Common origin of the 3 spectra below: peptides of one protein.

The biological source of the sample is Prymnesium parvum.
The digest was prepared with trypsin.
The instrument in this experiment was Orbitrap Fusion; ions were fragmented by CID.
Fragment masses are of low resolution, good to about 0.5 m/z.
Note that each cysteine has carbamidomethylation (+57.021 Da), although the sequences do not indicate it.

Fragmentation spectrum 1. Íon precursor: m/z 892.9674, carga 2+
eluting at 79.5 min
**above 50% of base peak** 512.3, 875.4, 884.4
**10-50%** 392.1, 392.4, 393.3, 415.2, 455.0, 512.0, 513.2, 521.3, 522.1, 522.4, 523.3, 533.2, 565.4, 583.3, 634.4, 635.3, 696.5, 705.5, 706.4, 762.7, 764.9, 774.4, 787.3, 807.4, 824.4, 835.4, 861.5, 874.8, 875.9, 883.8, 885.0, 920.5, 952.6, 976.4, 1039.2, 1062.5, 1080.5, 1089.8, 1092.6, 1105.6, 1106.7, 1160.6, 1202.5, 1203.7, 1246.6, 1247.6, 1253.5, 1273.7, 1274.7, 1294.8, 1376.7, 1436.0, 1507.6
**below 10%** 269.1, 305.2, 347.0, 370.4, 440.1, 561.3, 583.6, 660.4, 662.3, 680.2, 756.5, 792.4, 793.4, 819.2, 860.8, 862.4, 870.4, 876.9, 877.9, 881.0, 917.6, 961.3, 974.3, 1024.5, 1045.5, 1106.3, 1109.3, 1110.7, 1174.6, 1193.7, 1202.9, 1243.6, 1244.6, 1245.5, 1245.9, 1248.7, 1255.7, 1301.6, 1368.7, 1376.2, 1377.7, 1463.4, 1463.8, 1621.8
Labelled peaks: y3+ 415.2, y4+ 512.3, y4+ 13C 513.2, y5-H2O+ 565.4, y5+ 583.3, y6+ 696.5, b6+ 705.5, y7-NH3+ 807.4, y7+ 824.4, precursor-H2O++ 884.4, y8+ 952.6, y9+ 1080.5, a10+ 1174.6, y10+ 1193.7, b11-H2O+ 1255.7, b11+ 1273.7, b11+ 13C 1274.7, y11+ 1294.8, b14-NH3+ 1621.8
Suggested sequence: VLDYTLQQQLAPHMK
Chance of being right: 0.99

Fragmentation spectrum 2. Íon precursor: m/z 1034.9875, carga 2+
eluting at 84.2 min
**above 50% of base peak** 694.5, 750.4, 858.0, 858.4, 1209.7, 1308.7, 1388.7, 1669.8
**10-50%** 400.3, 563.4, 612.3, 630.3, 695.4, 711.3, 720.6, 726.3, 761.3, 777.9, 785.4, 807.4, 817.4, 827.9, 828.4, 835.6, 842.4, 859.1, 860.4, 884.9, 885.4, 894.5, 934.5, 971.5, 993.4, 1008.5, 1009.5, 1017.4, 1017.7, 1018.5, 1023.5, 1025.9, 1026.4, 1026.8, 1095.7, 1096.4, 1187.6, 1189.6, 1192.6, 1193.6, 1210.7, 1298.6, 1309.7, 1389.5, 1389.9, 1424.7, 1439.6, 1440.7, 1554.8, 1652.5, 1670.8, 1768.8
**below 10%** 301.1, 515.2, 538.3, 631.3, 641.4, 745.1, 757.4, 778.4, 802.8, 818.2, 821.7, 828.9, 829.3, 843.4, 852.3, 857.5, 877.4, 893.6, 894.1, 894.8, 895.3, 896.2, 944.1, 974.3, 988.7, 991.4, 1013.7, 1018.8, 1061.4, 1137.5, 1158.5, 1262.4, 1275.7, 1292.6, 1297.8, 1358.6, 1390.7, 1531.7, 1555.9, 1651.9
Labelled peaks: b3+ 301.1, y3+ or b4+ 400.3, b5+ 515.2, y4+ 563.4, b6-H2O+ 612.3, b6+ 630.3, y5+ 694.5, y5+ 13C 695.4, y12++ 720.6, b7+ 761.3, y13++ 777.9, y6+ 807.4, y14++ 835.6, b8-H2O+ 842.4, b8+ 860.4, y7-NH3+ 877.4, y15++ 884.9, y7+ 894.5, y16++ 934.5, b9+ 974.3, y17++ or y8-NH3+ 991.4, y8+ 1008.5, y8+ 13C 1009.5, precursor-H2O++ 1026.4, b10+ 1061.4, y9+ 1095.7, b11-NH3+ 1158.5, y10-NH3+ 1192.6, y10+ 1209.7, y10+ 13C 1210.7, y11+ 1308.7, y11+ 13C 1309.7, b13-NH3+ 1358.6, y12+ 1439.6, y12+ 13C 1440.7, y13+ 1554.8, y13+ 13C 1555.9, y14+ 1669.8, y14+ 13C 1670.8, y15+ 1768.8
Suggested sequence: SNVVDDMVNSNSIMYKPR
Chance of being right: 0.99

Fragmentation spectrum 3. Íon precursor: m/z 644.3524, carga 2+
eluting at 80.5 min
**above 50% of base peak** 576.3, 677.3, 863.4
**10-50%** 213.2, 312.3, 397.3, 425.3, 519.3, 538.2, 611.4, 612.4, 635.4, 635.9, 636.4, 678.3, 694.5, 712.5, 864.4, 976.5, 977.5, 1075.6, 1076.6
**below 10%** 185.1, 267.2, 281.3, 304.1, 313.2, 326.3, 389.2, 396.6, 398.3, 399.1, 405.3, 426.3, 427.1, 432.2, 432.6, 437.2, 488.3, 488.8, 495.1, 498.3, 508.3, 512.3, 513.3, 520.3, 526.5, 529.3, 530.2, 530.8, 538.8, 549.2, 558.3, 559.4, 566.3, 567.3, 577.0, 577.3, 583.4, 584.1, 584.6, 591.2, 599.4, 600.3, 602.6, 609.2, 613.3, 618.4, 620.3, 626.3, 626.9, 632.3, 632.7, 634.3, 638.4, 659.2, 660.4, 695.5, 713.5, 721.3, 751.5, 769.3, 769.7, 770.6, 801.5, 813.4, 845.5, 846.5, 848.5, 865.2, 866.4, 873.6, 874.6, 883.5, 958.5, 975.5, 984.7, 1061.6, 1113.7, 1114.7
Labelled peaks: a2+ 185.1, b2+ 213.2, y2+ 304.1, b3+ 312.3, a4+ 397.3, y3+ 405.3, b4+ 425.3, b4+ 13C 426.3, y8++ 488.8, y4+ 519.3, y4+ 13C 520.3, y9++ 538.2, y5-H2O+ 558.3, y5+ 576.3, a5+ 583.4, b5+ 611.4, b5+ 13C 612.4, precursor-H2O++ 635.4, y6-H2O+ 659.2, y6+ 677.3, y6+ 13C 678.3, b6-H2O+ 694.5, b6-H2O+ 13C 695.5, b6+ 712.5, b6+ 13C 713.5, b7-H2O+ 751.5, y7+ 863.4, y7+ 13C 864.4, b8+ 883.5, y8-H2O+ 958.5, y8+ 976.5, y8+ 13C 977.5, b9+ 984.7, y9+ 1075.6, y9+ 13C 1076.6, b10+ 1113.7, b10+ 13C 1114.7
Suggested sequence: VIVLWTGNTER
Chance of being right: 0.99

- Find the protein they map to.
  inositol-3-phosphate synthase (AB1Y20_023734, A0AB34JEP3).

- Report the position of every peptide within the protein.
  VLDYTLQQQLAPHMK (389-403), VIVLWTGNTER (457-467), SNVVDDMVNSNSIMYKPR (592-609).

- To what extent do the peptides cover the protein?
  The sequence coverage is 44 of 763 residues, equal to 6%.